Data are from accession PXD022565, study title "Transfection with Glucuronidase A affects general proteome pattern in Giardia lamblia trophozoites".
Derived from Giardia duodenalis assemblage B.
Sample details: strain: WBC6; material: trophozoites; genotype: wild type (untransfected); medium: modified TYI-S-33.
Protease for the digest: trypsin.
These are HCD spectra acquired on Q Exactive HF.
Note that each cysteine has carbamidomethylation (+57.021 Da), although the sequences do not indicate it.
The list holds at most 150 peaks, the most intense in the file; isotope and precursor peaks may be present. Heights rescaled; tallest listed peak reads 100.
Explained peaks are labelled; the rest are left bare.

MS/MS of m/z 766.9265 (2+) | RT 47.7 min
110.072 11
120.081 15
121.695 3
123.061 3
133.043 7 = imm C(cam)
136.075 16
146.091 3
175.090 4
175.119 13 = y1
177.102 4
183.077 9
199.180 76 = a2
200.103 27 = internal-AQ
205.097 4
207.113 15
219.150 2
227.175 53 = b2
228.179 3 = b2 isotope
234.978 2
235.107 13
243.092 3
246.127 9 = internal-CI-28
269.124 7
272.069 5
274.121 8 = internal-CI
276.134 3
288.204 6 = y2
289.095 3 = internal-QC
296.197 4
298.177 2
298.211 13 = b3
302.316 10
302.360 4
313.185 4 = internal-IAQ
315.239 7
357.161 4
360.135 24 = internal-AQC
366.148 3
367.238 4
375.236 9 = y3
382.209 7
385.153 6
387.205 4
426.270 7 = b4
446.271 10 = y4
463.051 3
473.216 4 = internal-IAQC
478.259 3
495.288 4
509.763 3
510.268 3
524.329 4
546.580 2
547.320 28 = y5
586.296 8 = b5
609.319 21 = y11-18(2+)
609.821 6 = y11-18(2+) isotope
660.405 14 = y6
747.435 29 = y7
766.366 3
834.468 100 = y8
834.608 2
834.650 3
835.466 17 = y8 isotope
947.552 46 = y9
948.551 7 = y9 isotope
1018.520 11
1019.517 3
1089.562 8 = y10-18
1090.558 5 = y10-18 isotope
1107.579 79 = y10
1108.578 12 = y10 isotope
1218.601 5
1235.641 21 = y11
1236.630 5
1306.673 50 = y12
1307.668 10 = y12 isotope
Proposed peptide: LIAQCISSITASLR, probability 99%
Modifications: only the fixed ones
Chemical formula: C65H117N19O21S
Intensity explained: 76%
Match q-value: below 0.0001
Protein match: Tubulin alpha chain (QR46_0176, A0A132P0L0)
Position in protein: 237-250
Neutral mass: 1531.838 Da
Residues whose order the peaks leave open: none